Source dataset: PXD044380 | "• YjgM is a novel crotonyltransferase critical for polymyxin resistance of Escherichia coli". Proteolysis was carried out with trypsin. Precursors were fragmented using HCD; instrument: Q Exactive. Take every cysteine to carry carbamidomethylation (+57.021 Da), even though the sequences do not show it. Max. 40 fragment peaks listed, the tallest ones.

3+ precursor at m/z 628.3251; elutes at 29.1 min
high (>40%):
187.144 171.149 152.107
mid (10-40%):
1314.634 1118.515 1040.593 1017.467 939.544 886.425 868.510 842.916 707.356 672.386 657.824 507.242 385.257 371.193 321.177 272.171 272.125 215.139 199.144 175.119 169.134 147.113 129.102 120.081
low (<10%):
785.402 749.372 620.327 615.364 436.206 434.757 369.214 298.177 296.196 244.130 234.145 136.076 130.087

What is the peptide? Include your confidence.
VVDGVVK[+68.0262]TMHEIADSSK (0.99)

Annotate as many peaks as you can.
  147.113 y1
  234.145 y2
  321.177 y3
  436.206 y4
  507.242 y5
  620.327 y6
  749.372 y7
  886.425 y8
  1017.467 y9
  1118.515 y10
  1314.634 y11
  657.824 y11++
  707.356 y12++
  785.402 y14++
  842.916 y15++
  199.144 b2
  371.193 b4
  129.102 y1-H2O
  130.087 y1-NH3
  171.149 a2
  272.125 internal-VDG
  296.196 internal-VK[+68.0262]
  298.177 internal-K[+68.0262]T

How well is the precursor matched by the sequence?
That is an error of +1.5 ppm, since the calculated m/z is 628.3241.

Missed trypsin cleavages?
No, none.

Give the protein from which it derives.
Methyl-accepting chemotaxis protein II (tar, P07017), residues 341 to 357.

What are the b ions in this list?
b2 and b4.